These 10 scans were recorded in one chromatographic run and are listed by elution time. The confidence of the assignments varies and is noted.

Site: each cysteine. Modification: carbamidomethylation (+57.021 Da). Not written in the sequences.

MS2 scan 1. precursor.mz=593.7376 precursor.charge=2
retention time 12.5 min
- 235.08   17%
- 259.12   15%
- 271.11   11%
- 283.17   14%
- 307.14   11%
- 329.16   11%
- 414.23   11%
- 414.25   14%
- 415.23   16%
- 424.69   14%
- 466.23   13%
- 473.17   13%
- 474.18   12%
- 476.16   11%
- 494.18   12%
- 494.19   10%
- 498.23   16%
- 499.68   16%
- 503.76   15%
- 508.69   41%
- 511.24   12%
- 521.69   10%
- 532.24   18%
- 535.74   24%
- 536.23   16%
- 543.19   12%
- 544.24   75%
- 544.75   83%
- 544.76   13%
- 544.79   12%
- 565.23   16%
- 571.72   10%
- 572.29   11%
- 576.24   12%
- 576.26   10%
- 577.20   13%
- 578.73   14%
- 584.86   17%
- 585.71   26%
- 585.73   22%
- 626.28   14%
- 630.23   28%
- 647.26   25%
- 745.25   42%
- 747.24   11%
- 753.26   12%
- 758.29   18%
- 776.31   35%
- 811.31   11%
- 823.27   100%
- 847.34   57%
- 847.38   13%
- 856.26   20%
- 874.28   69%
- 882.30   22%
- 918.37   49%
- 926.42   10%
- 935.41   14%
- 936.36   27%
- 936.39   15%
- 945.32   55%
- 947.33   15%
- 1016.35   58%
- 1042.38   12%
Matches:
- GLAAEDSGGDS(ph)K | 95%
Modifications: phosphorylation on S11 | Intensity explained: 45% | Organism: Homo sapiens | Neutral mass: 1185.461 Da | Order taken from the database: G8-K12
Peak identities:
mz,ion
473.17,y9²⁺
499.68,y10-H2O²⁺
508.69,y10²⁺
532.24,y6-H3PO4
543.19,y5
544.75,p-H3PO4²⁺
565.23,y11²⁺
626.28,b7-H2O
630.23,y6
647.26,y7-H3PO4
745.25,y7
776.31,y8-H3PO4
847.34,y9-H3PO4
856.26,y8-H2O
874.28,y8
918.37,y10-H3PO4
945.32,y9
1016.35,y10

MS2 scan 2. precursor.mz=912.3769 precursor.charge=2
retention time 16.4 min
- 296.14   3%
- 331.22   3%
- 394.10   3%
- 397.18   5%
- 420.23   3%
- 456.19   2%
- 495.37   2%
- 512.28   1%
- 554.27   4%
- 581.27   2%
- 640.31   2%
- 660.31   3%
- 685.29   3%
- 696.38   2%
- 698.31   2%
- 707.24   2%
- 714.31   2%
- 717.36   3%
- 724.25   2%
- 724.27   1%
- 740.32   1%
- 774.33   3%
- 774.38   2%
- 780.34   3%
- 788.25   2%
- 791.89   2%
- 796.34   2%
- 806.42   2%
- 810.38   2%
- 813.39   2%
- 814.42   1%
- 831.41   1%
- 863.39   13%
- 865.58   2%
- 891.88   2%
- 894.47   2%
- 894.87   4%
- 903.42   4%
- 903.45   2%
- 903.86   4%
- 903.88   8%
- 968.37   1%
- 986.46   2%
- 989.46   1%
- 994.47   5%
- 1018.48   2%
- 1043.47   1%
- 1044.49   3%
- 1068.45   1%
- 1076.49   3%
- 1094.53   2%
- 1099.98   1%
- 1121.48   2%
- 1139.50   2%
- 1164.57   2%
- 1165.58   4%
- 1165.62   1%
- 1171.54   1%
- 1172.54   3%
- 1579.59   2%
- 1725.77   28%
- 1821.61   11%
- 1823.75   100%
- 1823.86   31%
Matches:
- S(ph)PETGTAGGSSTASYSAGR | 85%
Modifications: phosphorylation on S1 | Intensity explained: 12% | Organism: Homo sapiens | Neutral mass: 1822.739 Da | Order taken from the database: S1-P2, T4-T6, S10-A13, S14-R19
Peak identities:
mz,ion
394.10,b3
397.18,b4-H3PO4
640.31,y6
724.25,b7
740.32,b9-H3PO4
780.34,y17²⁺
863.39,p-H3PO4²⁺
903.86,p-NH3²⁺
986.46,y10
1043.47,y11
1171.54,y13

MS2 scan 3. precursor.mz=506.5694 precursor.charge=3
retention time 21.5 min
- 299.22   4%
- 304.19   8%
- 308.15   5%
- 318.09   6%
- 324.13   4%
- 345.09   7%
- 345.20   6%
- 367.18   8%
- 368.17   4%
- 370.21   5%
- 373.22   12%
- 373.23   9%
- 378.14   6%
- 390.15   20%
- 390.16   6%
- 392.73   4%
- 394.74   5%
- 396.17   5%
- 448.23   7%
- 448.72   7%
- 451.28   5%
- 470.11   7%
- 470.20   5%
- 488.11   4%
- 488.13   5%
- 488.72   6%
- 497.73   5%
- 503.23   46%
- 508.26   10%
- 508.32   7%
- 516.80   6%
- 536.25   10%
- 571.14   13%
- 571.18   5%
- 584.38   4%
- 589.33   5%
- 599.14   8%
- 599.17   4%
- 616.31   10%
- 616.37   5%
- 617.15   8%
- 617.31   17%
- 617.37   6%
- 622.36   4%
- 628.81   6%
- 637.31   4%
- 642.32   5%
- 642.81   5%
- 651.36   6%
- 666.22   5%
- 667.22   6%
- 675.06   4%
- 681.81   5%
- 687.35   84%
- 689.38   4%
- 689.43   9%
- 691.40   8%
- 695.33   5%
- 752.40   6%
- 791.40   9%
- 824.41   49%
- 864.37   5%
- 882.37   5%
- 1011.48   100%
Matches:
- EDY(ph)ELVSTKPTR | 90%
Modifications: phosphorylation on Y3 | Intensity explained: 9% | Organism: Homo sapiens | Neutral mass: 1516.686 Da | Order taken from the database: E1-D2, S7-K9, P10-R12
Peak identities:
mz,ion
345.20,y6²⁺
373.22,y3
394.74,y7²⁺
451.28,y8²⁺
488.11,b3
599.14,b4-H2O
617.15,b4
628.81,y10-NH3²⁺
637.31,y10²⁺
689.38,y6

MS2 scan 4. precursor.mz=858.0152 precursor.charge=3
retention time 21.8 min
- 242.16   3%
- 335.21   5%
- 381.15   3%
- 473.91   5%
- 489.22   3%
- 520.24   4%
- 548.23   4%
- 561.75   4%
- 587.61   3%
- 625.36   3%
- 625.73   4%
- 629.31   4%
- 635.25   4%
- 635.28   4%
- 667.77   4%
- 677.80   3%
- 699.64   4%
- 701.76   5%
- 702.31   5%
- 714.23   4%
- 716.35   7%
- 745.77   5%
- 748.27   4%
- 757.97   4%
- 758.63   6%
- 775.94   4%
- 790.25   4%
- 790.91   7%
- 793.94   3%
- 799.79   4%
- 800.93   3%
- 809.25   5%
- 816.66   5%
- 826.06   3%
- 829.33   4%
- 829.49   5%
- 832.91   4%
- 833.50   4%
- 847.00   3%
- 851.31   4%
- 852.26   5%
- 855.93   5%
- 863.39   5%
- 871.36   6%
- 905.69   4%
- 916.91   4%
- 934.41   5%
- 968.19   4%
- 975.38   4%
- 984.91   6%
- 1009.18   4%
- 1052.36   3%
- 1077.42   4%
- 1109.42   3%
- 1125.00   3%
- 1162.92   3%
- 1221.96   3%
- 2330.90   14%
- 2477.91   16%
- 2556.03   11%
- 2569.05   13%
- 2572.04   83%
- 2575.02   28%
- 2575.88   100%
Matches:
- IQNTDDNDKY(ph)DMSFNQNSASGK | 40%
- IQNTDDNDKYDMSFNQNS(ph)ASGK | 5%
- IQNTDDNDKYDMSFNQNSAS(ph)GK | 5%
The doubt is over which residue is modified.
Neutral mass: 2571.024 Da
Peak identities (top candidate):
mz,ion
520.24,y10²⁺
635.25,b10-H2O²⁺
701.76,b11²⁺
2330.90,y20
2572.04,p

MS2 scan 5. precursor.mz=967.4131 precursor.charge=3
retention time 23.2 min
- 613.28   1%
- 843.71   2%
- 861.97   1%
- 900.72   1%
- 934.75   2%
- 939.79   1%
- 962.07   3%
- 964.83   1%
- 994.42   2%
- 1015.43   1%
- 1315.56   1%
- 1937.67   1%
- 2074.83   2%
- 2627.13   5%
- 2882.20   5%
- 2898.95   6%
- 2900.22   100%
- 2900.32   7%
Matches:
- DSAPELNVSS(ph)SETEEDKEEAKPDGEK | 20%
- DSAPELNVSSS(ph)ETEEDKEEAKPDGEK | 20%
- DSAPELNVSSSET(ph)EEDKEEAKPDGEK | 10%
- DSAPELNVS(ph)SSETEEDKEEAKPDGEK | 5%
The doubt is over which residue is modified.
Neutral mass: 2899.217 Da
Peak identities (top candidate):
mz,ion
613.28,b6
934.75,p-H3PO4³⁺
994.42,y17²⁺
2074.83,y18
2627.13,y23
2900.22,p

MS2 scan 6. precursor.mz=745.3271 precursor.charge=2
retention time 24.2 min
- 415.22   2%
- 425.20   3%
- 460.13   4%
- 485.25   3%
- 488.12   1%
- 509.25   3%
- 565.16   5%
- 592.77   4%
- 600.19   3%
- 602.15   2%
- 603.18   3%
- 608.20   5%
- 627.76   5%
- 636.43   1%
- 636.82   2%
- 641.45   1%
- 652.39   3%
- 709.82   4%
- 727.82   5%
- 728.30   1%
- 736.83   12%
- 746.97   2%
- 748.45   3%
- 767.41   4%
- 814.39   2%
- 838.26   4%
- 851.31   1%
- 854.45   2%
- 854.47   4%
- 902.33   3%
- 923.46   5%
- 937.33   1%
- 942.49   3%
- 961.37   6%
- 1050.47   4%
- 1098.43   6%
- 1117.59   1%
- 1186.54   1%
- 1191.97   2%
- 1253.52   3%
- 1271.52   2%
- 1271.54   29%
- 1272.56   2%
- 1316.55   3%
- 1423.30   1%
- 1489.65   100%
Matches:
- AFSY(ph)SSDVIQHR | 95%
Modifications: phosphorylation on Y4 | Intensity explained: 67% | Organism: Homo sapiens | Neutral mass: 1488.640 Da | Order taken from the database: Y4-S5, I9-R12
Peak identities:
mz,ion
415.22,internal SDVI
592.77,y9²⁺
627.76,y10-NH3²⁺
652.39,y5
709.82,y11²⁺
736.83,p-NH3²⁺
767.41,y6
838.26,b7
854.45,y7
923.46,y8-H2O
937.33,b8
1253.52,y10-H2O
1271.54,y10
1489.65,p

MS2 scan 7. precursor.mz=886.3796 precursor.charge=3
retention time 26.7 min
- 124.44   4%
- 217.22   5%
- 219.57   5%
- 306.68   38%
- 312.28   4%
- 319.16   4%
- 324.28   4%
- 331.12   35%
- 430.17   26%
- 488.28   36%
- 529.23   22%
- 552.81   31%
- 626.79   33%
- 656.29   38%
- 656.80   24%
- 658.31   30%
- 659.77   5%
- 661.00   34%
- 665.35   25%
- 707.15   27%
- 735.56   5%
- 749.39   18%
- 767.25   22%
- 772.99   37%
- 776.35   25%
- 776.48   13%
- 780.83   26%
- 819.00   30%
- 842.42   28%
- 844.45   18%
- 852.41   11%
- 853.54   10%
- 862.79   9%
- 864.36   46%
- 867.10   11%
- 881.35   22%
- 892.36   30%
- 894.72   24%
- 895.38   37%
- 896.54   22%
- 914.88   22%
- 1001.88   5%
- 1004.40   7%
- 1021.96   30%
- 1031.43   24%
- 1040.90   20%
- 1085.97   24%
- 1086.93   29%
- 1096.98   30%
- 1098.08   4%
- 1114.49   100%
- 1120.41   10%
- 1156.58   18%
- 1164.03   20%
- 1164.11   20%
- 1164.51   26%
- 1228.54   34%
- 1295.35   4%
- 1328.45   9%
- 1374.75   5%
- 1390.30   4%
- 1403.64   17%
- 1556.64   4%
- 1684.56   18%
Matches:
- (ac)-CQVGEDY(ph)GEPAPEEPPPAPRPSR | 90%
Modifications: acetylation on the N-terminus and phosphorylation on Y7 | Intensity explained: 23% | Organism: Homo sapiens | Neutral mass: 2656.117 Da | Order taken from the database: C1-Q2, E5-Y7, G8-E9, P10-A11, P12-A18, P19-R23
Peak identities:
mz,ion
306.68,y5²⁺
430.17,b3
665.35,y12²⁺
749.39,y14²⁺
776.35,y21³⁺
842.42,y16²⁺
1085.97,y19²⁺
1114.49,y20²⁺
1164.03,y21²⁺
1328.45,b11

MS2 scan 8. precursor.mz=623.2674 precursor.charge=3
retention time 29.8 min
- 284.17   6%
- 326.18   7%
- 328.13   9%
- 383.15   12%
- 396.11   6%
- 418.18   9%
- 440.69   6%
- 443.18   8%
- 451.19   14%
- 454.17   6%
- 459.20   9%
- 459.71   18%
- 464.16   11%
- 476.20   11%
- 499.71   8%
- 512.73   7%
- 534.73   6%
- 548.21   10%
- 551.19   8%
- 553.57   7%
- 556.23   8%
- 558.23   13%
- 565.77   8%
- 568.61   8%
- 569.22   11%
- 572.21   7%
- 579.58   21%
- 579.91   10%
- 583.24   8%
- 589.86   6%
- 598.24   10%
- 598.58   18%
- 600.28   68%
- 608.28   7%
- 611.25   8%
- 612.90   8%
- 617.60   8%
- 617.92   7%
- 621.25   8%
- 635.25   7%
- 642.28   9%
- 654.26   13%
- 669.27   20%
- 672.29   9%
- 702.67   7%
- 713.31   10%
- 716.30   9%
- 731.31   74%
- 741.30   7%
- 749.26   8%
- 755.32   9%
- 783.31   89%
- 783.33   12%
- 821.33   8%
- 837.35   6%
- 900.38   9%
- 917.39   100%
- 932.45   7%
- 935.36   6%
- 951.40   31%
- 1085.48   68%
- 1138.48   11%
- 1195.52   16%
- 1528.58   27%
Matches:
- NPIY(ph)SQPAWMNDSHK | 90%
Modifications: phosphorylation on Y4 | Intensity explained: 54% | Organism: Homo sapiens | Neutral mass: 1866.780 Da | Order taken from the database: N1-Q6, P7-A8, N11-S13, H14-K15
Peak identities:
mz,ion
284.17,y2
454.17,internal NDSH
459.20,y7²⁺
534.73,y9-NH3²⁺
551.19,b4-NH3
572.21,internal IY(ph)SQ
583.24,y5-NH3
600.28,y5
617.60,p-NH3³⁺
642.28,y11-NH3²⁺
669.27,internal PIY(ph)SQ
731.31,y6
783.31,b6
917.39,y7
951.40,b8
1085.48,y9
1195.52,y10-H2O

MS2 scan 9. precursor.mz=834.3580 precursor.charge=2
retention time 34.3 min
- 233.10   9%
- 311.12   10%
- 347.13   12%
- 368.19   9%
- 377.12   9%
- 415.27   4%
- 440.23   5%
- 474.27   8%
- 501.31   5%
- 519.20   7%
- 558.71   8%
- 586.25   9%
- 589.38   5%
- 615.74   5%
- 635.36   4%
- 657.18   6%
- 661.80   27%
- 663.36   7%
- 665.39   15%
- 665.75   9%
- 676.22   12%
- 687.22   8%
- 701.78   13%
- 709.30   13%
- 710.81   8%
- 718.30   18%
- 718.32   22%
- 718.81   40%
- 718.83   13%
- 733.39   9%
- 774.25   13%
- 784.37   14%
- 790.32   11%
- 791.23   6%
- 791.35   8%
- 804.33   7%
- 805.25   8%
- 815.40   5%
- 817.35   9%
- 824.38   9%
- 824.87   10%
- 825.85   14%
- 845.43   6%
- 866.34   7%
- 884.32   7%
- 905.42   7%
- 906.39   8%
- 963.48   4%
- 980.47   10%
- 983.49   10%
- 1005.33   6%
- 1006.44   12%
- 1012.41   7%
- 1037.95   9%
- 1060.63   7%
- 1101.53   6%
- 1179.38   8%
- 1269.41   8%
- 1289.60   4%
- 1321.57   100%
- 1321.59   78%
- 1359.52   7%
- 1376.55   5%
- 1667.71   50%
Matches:
- TMNPY(ph)SNDILEYK | 85%
Modifications: phosphorylation on Y5 | Intensity explained: 32% | Organism: Homo sapiens | Neutral mass: 1666.701 Da | Order taken from the database: T1-M2, P4-Y5, N7-D8, I9-K13
Peak identities:
mz,ion
233.10,b2
347.13,b3
665.39,y5
687.22,b5
709.30,y11-H2O²⁺
718.30,y11²⁺
774.25,b6
825.85,p-NH3²⁺
963.48,y8-H2O
1321.57,y10
1667.71,p

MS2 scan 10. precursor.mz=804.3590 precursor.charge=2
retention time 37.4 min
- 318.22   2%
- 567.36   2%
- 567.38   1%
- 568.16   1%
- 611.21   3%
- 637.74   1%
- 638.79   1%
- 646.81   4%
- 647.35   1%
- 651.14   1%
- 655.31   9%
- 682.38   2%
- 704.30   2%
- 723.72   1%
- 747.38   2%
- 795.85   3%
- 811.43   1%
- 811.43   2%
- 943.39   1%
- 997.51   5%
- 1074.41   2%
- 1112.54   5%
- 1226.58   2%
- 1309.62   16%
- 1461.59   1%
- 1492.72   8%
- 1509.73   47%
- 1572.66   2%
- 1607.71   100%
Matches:
- SLT(ph)NDWEDHLAVK | 99%
Modifications: phosphorylation on T3 | Intensity explained: 67% | Neutral mass: 1606.703 Da | Order taken from the database: S1-L2, H9-V12
Peak identities:
mz,ion
567.36,y5
611.21,b5
637.74,b10-NH3²⁺
655.31,y11-H3PO4²⁺
682.38,y6
704.30,y11²⁺
795.85,p-NH3²⁺
811.43,y7
943.39,b8-H3PO4
997.51,y8
1112.54,y9
1226.58,y10
1309.62,y11-H3PO4
1461.59,b12
1607.71,p

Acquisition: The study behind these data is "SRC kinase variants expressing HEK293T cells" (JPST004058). Material from Homo sapiens was analysed. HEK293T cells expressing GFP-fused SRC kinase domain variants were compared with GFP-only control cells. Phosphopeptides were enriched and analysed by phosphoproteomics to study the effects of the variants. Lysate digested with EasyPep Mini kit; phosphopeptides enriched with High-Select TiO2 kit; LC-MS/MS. Recorded for this sample: strain: HEK293T; material: cell lysate; extract: TiO2 phosphopeptide enrichment. Peptides were generated by digestion with trypsin.